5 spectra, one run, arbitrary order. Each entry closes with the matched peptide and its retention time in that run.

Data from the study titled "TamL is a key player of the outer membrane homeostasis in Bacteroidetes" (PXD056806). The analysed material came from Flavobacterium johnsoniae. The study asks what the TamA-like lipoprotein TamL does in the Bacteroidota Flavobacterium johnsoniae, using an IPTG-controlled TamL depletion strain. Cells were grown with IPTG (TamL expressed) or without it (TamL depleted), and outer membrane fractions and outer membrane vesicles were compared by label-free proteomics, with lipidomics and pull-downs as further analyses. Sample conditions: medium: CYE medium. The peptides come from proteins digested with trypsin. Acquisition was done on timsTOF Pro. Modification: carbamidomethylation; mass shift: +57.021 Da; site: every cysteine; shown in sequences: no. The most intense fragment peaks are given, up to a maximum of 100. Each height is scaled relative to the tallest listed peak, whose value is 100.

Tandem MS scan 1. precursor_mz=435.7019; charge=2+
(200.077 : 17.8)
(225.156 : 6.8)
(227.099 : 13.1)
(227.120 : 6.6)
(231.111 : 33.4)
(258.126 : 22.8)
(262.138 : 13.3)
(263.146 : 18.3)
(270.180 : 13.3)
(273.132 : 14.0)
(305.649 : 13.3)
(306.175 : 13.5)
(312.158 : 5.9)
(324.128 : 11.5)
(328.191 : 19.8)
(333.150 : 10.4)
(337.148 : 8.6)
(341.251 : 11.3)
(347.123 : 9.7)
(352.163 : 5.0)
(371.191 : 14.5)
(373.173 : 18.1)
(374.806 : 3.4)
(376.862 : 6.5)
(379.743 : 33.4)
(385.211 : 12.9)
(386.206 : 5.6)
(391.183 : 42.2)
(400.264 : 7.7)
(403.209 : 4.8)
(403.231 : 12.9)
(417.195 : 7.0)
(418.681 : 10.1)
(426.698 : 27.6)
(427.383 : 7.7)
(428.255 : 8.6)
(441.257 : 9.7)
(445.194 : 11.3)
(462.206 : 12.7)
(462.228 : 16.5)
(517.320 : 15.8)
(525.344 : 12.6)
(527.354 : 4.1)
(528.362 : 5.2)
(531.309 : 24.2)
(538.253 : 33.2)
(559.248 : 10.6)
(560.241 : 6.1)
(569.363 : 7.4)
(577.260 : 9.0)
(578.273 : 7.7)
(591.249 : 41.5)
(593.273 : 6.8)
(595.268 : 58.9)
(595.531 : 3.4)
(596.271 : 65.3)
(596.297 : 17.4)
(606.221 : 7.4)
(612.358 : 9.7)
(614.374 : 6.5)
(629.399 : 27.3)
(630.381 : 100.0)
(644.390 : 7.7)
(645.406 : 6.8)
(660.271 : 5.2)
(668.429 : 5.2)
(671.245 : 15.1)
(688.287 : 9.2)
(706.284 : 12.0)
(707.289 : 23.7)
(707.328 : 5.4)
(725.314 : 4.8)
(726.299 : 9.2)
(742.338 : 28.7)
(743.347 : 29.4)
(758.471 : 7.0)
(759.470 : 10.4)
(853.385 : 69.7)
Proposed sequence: QFGFEDK
Estimated confidence: confident, 99%
Competing matches: none
Peak assignments:
ion	m/z
y2	262.14
y3	391.18
y4	538.25
y5	595.27
y6	742.34
b3	333.15
y3-H2O	373.17
y5-H2O	577.26
y6-NH3	725.31
b2-H2O	258.13
b4-H2O	462.21
b5-H2O	591.25
b6-H2O	706.28
p-H2O^2	426.70
internal-FGF	352.16
Probably co-isolated: LKVDIVGK (2+), giving b3 341.25, y5 531.31, b5 569.36, y6 630.38, b6 668.43, y7 758.47
Recorded at 31.7 min

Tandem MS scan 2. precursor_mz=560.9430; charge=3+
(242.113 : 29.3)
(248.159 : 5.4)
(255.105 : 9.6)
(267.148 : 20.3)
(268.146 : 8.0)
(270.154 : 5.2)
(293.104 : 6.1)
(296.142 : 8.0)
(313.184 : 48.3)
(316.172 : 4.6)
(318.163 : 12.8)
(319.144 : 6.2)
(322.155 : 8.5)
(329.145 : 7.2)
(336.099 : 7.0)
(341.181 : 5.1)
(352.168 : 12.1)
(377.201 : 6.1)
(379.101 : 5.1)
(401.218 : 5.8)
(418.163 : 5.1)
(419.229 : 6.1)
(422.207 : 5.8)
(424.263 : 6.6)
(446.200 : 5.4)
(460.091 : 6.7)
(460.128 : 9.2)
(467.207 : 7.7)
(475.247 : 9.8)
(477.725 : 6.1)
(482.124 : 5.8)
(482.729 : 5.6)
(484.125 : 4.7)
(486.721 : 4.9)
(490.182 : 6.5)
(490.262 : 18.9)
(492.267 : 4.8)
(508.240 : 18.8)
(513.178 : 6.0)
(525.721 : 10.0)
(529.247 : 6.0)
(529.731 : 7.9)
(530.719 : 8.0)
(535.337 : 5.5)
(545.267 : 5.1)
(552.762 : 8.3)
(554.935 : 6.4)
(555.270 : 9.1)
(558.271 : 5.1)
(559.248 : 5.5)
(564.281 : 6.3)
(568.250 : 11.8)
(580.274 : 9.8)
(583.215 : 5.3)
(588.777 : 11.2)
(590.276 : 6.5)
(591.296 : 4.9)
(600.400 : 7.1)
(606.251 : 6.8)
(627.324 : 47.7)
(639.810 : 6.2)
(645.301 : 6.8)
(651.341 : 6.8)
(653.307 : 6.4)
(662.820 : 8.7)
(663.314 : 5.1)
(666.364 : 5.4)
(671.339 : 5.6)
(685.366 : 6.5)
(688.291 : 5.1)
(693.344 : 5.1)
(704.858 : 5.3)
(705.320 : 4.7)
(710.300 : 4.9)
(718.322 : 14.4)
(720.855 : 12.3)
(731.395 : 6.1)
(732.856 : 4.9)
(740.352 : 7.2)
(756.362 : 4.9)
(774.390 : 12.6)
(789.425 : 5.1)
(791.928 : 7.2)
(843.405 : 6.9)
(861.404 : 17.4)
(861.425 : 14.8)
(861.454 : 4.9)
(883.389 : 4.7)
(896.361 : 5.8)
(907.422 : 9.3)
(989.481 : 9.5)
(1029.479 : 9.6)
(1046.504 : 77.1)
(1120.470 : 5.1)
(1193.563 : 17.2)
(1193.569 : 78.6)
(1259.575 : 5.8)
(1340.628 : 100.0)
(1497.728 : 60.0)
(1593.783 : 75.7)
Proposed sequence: SPGVFFGQSFHANGTK
Estimated confidence: confident, 99%
Competing matches: none
Peak assignments:
ion	m/z
y2	248.16
y4	419.23
y5	490.26
y6	627.32
y7	774.39
y8	861.43
y9	989.48
y10	1046.50
y11	1193.57
y12	1340.63
y15	1593.78
b3	242.11
b4	341.18
b9	907.42
y4-H2O	401.22
y8-H2O	843.41
y8-H2O^2	422.21
y9-NH3^2	486.72
y10-NH3	1029.48
y11-NH3^2	588.78
y14-NH3^2	740.35
p-H2O^3	554.94
p-NH3^3	555.27
internal-FFG	352.17
Recorded at 53.8 min

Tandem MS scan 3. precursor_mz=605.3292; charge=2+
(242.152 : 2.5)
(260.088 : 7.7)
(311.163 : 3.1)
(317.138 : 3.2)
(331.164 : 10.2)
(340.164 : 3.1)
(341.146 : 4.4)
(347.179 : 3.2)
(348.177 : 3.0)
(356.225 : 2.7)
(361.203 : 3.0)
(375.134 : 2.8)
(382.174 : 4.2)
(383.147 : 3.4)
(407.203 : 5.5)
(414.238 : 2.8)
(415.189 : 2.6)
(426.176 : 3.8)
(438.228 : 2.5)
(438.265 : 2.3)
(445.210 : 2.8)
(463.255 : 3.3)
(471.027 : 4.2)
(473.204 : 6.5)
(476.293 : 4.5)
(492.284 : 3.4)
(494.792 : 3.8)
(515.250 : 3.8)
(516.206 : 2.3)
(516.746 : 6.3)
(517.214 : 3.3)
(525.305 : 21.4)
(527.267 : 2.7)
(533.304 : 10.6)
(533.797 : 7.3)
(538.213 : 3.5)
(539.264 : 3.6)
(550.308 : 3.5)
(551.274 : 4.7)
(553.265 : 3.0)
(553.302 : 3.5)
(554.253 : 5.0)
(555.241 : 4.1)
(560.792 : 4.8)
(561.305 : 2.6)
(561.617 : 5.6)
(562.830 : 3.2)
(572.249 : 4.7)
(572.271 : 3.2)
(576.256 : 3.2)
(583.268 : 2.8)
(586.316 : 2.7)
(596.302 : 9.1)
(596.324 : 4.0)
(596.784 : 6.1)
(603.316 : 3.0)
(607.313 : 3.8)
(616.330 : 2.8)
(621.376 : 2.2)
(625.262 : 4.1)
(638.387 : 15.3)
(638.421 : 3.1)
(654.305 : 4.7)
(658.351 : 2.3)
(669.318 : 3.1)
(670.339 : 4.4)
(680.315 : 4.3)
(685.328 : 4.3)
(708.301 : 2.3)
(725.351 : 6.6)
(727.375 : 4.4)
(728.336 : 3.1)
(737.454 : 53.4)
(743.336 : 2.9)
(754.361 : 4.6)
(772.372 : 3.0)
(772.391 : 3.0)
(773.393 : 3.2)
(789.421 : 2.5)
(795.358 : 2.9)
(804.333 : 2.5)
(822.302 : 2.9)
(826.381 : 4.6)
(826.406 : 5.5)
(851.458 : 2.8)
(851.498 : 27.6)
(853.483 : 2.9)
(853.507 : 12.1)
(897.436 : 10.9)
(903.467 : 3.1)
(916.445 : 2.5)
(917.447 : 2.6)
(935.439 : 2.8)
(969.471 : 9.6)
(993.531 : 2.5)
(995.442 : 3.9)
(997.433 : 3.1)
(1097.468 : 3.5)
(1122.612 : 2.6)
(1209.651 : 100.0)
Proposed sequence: SGDVNVLSYKK
Estimated confidence: confident, 99%
Competing matches: none
Peak assignments:
ion	m/z
y3	438.27
y4	525.31
y5	638.39
y6	737.45
y7	851.50
y9^2	533.30
y10	1122.61
b3	260.09
b5	473.20
b6	572.27
b8	772.39
b9	935.44
y10-NH3^2	553.30
b4-H2O	341.15
b6-H2O	554.25
b6-NH3	555.24
b8-H2O	754.36
b9-H2O	917.45
p-H2O^2	596.32
p	1209.65
internal-NVLS	414.24
internal-VLSY	463.26
internal-LSYK	492.28
Recorded at 25.9 min

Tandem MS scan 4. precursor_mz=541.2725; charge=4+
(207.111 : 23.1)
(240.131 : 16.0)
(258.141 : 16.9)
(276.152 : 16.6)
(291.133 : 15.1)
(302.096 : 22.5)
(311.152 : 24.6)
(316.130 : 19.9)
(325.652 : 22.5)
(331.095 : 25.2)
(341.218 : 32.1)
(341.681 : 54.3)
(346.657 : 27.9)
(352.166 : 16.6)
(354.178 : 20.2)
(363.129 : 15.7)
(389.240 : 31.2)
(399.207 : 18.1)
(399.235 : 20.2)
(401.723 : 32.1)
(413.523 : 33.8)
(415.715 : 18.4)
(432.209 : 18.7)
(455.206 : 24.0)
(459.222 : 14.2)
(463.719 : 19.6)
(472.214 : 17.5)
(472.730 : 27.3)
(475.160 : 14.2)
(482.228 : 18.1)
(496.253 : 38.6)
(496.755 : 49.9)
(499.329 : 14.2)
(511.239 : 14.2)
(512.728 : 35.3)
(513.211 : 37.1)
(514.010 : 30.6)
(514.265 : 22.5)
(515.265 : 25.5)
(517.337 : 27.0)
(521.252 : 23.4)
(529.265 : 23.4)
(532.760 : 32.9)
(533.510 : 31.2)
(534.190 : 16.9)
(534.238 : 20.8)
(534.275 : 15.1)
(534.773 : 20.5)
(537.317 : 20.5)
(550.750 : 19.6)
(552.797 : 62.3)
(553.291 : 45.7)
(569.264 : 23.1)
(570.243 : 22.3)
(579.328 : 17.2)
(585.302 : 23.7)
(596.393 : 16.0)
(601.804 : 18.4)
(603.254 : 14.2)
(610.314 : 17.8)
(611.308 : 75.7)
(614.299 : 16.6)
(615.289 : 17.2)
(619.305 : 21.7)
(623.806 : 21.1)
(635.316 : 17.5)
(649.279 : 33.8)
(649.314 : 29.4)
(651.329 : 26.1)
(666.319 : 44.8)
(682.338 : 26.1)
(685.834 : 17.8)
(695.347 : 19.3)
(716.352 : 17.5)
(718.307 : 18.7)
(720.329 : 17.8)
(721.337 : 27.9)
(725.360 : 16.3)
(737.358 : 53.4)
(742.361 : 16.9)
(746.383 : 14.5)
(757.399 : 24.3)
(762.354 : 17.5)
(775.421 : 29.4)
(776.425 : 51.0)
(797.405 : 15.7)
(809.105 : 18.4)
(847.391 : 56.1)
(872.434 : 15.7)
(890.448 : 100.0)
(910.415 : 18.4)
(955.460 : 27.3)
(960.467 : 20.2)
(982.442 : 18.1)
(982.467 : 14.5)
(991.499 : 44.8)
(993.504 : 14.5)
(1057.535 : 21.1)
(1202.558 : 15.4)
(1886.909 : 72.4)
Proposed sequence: NPLREDAFDITDEEKIEK
Estimated confidence: confident, 99%
Competing matches: none
Peak assignments:
ion	m/z
y2	276.15
y3	389.24
y4	517.34
y6	775.42
y7	890.45
y8	991.50
y8^2	496.25
y9^2	552.80
y10^2	610.31
b6	725.36
b16	1886.91
y2-H2O	258.14
y4-H2O	499.33
y7-H2O	872.43
b6-H2O^2	354.18
b8-NH3^2	463.72
internal-LRE	399.24
internal-REDA	472.21
internal-LRED	514.27
Recorded at 54.4 min

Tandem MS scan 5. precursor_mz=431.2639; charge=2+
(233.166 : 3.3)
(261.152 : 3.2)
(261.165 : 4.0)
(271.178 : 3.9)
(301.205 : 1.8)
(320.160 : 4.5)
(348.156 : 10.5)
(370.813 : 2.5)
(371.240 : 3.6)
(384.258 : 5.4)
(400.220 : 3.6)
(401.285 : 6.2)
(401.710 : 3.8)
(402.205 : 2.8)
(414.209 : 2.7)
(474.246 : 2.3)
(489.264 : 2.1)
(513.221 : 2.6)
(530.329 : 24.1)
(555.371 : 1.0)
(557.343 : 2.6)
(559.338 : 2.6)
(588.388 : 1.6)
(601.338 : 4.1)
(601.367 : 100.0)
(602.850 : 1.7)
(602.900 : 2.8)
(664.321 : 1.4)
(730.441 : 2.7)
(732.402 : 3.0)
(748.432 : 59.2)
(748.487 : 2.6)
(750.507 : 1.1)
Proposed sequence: IFAEIIR
Estimated confidence: confident, 98%
Competing matches: none
Peak assignments:
ion	m/z
y3	401.29
y4	530.33
y5	601.37
y6	748.43
b2	261.17
y2-NH3	271.18
y3-NH3	384.26
a2	233.17
internal-FAE	348.16
Recorded at 57.1 min